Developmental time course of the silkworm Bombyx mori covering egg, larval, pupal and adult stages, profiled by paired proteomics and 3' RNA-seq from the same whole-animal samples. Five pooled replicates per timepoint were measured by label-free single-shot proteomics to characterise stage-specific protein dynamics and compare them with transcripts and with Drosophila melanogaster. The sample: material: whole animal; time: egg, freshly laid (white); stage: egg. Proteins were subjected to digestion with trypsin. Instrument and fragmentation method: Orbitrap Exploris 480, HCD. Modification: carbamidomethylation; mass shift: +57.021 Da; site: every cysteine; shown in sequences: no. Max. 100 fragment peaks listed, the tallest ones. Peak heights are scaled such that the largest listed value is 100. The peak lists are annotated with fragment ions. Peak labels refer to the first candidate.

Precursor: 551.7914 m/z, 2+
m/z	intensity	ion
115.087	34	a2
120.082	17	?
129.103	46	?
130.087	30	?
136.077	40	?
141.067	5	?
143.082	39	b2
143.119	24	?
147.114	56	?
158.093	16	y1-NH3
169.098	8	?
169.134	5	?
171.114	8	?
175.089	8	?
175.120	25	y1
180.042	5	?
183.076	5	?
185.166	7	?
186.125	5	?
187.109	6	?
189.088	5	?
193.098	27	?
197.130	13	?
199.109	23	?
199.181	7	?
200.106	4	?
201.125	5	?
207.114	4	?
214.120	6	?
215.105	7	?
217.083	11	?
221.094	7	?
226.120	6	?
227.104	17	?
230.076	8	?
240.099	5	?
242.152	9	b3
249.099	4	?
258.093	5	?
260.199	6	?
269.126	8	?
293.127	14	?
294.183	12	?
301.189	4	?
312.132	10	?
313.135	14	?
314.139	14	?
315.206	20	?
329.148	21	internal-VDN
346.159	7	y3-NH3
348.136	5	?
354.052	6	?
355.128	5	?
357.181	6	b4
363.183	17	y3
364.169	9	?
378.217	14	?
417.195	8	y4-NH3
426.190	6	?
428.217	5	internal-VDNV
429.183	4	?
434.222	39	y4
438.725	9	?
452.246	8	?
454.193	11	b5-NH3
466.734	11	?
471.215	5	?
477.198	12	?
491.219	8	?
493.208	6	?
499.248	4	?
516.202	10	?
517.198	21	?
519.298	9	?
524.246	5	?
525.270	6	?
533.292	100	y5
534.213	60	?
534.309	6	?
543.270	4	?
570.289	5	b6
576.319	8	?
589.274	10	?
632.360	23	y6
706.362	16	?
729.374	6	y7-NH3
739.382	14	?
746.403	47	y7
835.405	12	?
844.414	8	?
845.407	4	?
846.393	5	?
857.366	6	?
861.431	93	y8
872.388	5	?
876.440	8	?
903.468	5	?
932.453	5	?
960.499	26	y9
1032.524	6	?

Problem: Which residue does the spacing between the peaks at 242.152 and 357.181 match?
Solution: Gap of 115.029 observed, consistent with residue mass 115.027 for aspartate (D).

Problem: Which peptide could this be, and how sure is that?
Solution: AAVDNVVAGMR
ID confidence: secure
Not ruled out: none

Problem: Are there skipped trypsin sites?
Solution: None were missed.

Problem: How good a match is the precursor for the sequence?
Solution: The deviation from the calculated m/z of 551.7873 is +7.4 ppm.

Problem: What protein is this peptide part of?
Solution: Glycogen debranching enzyme (A0A8R2R4E8), residues 471 to 481 (shared; other genes: 1).